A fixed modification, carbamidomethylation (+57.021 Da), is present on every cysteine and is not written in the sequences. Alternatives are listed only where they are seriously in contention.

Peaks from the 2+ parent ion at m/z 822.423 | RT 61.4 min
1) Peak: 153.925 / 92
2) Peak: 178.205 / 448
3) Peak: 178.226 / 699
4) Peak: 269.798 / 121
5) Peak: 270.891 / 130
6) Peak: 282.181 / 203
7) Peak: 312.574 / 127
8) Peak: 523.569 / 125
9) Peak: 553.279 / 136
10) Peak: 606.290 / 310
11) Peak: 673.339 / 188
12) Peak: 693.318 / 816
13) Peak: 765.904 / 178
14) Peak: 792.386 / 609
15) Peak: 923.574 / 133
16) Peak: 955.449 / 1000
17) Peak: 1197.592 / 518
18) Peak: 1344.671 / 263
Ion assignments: 606.290 = y6+, 693.318 = y7+, 792.386 = y8+, 955.449 = y9+, 1197.592 = y10+, 1344.671 = y11+, 282.181 = b3-H2O+, 553.279 = int. FK[GG]Y
Assignment: ISVFK[GG]YVSGSSAER [0.90]
Theoretical neutral mass: 1642.8315 Da | Intensity explained: 63% | Backbone bonds with an ion: 6 of 13 | Observed mass: 1642.831 Da | Order taken from the database: I1-V3, G9-R14

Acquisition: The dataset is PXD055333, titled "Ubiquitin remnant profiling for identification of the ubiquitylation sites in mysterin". Sample origin: Homo sapiens. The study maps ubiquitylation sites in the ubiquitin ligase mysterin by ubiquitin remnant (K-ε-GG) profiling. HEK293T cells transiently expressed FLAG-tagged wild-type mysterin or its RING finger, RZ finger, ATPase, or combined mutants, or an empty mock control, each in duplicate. Sample details: strain: HEK293T; material: cells; genotype: mysterin RING finger mutant (H4014N) overexpression; extract: K-ε-GG ubiquitin remnant peptide enrichment. Peptides were generated by digestion with trypsin. Spectra were acquired by HCD fragmentation; the instrument was Orbitrap Fusion Lumos.